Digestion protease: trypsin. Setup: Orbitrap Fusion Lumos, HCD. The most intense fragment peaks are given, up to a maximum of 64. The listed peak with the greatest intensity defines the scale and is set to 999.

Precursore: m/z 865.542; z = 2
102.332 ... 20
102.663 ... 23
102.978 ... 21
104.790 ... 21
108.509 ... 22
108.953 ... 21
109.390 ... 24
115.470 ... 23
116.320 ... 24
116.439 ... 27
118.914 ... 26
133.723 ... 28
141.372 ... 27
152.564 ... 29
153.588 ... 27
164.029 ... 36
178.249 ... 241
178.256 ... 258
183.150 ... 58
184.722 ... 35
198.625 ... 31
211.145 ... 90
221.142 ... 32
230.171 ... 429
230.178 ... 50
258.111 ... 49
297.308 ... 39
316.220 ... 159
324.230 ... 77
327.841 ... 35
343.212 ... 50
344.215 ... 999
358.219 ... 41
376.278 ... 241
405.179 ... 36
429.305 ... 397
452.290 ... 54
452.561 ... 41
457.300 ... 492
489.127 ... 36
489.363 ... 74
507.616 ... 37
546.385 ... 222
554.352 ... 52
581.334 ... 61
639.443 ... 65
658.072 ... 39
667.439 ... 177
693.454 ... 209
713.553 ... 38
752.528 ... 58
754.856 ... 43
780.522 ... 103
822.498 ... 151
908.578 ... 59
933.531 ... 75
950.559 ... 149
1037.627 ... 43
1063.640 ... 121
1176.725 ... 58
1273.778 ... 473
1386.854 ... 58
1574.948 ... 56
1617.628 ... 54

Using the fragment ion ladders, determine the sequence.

The 2+ precursor ion, m/z 865.542, has neutral mass 1729.069 Da.

y series, reading in from the C-terminus, initial value water plus a proton (19.018):
y1 376.278: +357.260 = K(+229.16)
y2 489.363: +113.085 = L/I
y3 546.385: +57.022 = G
y4 693.454: +147.069 = F
y5 822.498: +129.044 = E
y6 950.559: +128.061 = Q
y7 1063.640: +113.081 = L/I
y8 1176.725: +113.085 = L/I
y9 1273.778: +97.053 = P
y10 1386.854: +113.076 = L/I
Difference between MH+ and the last y ion: 343.22 = N with the terminal +229.16

b series from the N-terminal end, starting value H+ (1.007):
b1 344.215: +343.208 = N with the terminal +229.16
b2 457.300: +113.085 = L/I
b3 554.352: +97.052 = P
b4 667.439: +113.087 = L/I
b5 780.522: +113.083 = L/I
b6 908.578: +128.056 = Q
b7 1037.627: +129.049 = E

Matched to (tmt)-NIPLLQEFGIK(tmt), 1729.054 Da calc. These steps cannot tell L from I.

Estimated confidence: 99%
Fragment annotation: 183.150 (IP-CO internal), 211.145 (IP internal), 230.171 (whole tag), 258.111 (QE internal), 316.220 (a(1)), 324.230 (IPL internal), 344.215 (b(1)), 376.278 (y(1)), 405.179 (QEF internal), 429.305 (a(2)), 452.290 (PLLQ internal), 457.300 (b(2)), 489.363 (y(2)), 546.385 (y(3)), 554.352 (b(3)), 581.334 (PLLQE internal), 639.443 (a(4)), 667.439 (b(4)), 693.454 (y(4)), 752.528 (a(5)), 780.522 (b(5)), 822.498 (y(5)), 908.578 (b(6)), 933.531 (y(6)-NH3), 950.559 (y(6)), 1037.627 (b(7)), 1063.640 (y(7)), 1176.725 (y(8)), 1273.778 (y(9)), 1386.854 (y(10))